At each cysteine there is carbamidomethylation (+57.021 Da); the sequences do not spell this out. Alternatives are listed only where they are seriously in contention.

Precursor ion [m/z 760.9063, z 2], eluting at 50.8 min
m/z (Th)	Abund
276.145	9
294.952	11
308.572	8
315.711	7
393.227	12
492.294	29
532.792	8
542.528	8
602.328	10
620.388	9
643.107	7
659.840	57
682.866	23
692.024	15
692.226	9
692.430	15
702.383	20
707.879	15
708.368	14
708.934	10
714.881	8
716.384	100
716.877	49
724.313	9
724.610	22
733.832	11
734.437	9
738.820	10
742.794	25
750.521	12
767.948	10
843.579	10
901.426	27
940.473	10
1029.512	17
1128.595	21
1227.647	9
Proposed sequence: GVHVVKPGDTVNDIA (very high)
Theoretical neutral mass: 1519.7995 Da
Share of listed intensity explained: 52%
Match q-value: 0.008
Species: Staphylococcus aureus
Precursor neutral mass: 1519.798 Da
Order not shown by the fragments: G1-V2, P7-N12
Peaks accounted for: 901.43 y9; 1029.51 y10; 1128.60 y11; 1227.65 y12; 682.87 y13^2; 393.23 b4; 492.29 b5; 620.39 b6; 602.33 b12^2; 659.84 b13^2; 716.38 b14^2; 276.15 b3-18; 707.88 b14-17^2

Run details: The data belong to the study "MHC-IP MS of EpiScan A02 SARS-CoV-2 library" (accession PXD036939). Species in the dataset: Homo sapiens and Severe acute respiratory syndrome coronavirus 2. Sample details: strain: HEK293T (HLA-A*02:01 EpiScan); material: cells; genotype: expressing SARS-CoV-2 peptide library; treatment: sorted on surface MHC-I; extract: MHC-I immunoprecipitation (W6/32), acid eluted peptides. No protease step here; the peptides were measured undigested. Setup: Orbitrap Fusion Lumos, CID.